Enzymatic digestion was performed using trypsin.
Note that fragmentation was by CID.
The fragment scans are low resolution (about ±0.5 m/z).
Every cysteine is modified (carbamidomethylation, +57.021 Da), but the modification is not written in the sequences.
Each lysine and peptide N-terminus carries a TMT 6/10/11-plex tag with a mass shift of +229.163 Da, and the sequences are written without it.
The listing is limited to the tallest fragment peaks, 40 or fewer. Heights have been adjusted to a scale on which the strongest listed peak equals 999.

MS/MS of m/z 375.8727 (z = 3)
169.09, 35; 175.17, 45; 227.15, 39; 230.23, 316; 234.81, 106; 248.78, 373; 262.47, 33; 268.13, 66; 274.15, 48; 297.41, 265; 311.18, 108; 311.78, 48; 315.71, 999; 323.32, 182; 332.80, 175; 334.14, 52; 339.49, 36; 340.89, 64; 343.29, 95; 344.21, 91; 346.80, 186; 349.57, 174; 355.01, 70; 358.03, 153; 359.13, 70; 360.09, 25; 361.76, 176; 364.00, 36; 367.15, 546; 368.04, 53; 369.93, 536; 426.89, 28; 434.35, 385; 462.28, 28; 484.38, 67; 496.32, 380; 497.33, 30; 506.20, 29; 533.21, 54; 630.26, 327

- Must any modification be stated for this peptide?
  Negative.

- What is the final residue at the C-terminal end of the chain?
  That is arginine (R).

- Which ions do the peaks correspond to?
  y1 = 175.17 | y2 = 274.15 | y3 = 434.35 | y4 = 533.21 | y5 = 630.26 | y5^2 = 315.71 | b1 = 367.15 | b2 = 496.32 | b2^2 = 248.78 | b3^2 = 297.41 | b4^2 = 346.80 | b5^2 = 426.89 | precursor-H2O^3 = 369.93 | b1+i = 368.04 | b2+i = 497.33

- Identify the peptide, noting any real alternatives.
    HEPVCVR - 0.99